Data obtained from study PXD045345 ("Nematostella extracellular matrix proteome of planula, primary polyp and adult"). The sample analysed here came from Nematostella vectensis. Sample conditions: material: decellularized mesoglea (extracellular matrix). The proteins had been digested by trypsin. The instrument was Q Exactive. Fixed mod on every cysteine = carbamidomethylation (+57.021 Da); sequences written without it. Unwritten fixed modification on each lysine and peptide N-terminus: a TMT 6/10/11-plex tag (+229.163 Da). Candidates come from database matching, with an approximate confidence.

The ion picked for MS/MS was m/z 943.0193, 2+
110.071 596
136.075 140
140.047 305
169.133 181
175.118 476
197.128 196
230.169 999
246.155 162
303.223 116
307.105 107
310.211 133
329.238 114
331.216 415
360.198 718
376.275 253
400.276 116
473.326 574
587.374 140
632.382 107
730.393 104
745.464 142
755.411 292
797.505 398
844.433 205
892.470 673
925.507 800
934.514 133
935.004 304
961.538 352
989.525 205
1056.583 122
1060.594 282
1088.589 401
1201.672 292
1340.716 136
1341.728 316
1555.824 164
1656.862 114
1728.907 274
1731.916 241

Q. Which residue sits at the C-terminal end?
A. R, arginine.

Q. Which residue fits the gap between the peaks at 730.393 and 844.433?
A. Spacing 114.040 -> asparagine (N), residue mass 114.043.

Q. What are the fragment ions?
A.
* 175.118 = y1
* 246.155 = y2
* 360.198 = y3
* 1340.716 = y12
* 331.216 = b1
* 730.393 = b5
* 844.433 = b6
* 1056.583 = b8
* 303.223 = a1
* 230.169 = tag ion

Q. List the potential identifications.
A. TVDNANVLLQIDNAR (confidence 99%)

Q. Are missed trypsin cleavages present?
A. Count: 0.